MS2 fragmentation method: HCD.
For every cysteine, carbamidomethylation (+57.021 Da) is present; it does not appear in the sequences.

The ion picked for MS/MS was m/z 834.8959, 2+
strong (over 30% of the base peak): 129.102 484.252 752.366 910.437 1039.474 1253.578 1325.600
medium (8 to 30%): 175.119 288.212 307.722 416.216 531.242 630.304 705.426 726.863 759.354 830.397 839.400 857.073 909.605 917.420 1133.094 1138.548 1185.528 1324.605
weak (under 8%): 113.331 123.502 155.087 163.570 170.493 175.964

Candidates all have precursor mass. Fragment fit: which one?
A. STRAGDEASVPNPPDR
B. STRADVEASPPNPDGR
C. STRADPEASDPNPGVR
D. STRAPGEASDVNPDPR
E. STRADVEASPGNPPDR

Best fit: E
The b and y ions that match come to 5 for A, 12 for B, 5 for C, 5 for D and 14 for E.

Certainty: 0.90
Fragment ions: 175.119 = y1, 484.252 = y4, 752.366 = y7, 839.400 = y8, 910.437 = y9, 1039.474 = y10, 1138.548 = y11, 1253.578 = y12, 1324.605 = y13, 531.242 = b5, 759.354 = b7, 830.397 = b8, 917.420 = b9, 1185.528 = b12